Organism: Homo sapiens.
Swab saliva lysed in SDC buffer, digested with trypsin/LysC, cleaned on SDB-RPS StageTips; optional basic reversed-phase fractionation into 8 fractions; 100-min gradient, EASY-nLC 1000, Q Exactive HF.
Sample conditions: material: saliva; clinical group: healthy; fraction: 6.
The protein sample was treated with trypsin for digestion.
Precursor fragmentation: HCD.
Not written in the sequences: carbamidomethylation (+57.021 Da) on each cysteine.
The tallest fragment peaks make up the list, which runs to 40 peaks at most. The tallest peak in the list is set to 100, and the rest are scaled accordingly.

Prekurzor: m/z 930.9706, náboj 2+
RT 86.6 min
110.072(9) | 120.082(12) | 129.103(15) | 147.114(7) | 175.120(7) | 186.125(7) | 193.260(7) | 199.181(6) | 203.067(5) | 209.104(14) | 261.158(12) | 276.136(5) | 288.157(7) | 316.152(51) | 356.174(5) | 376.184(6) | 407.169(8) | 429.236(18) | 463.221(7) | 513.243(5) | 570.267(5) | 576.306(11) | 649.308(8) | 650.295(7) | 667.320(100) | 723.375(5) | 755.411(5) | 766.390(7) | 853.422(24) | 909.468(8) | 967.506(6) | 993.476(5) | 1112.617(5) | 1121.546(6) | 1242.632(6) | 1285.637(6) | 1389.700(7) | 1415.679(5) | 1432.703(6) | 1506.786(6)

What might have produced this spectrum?
SDIIFFQR(cit)SVPGHDNK
How sure: strong
Other contenders: SDIIFFQ(deam)RSVPGHDNK (very weak)

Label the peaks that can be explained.
- y1, 147.11
- y2, 261.16
- y3, 376.18
- y4, 513.24
- y5, 570.27
- y6, 667.32
- y7, 766.39
- y8, 853.42
- y11, 1285.64
- y12, 1432.70
- b2, 203.07
- b3, 316.15
- b4, 429.24
- b5, 576.31
- b6, 723.38
- y1-H2O, 129.10
- y6-H2O, 649.31
- y6-NH3, 650.30
- y9-NH3, 993.48
- y10-NH3, 1121.55
- y12-NH3, 1415.68
- a3, 288.16
- int FQ, 276.14
- int PGHD, 407.17
- H immonium, 110.07
- F immonium, 120.08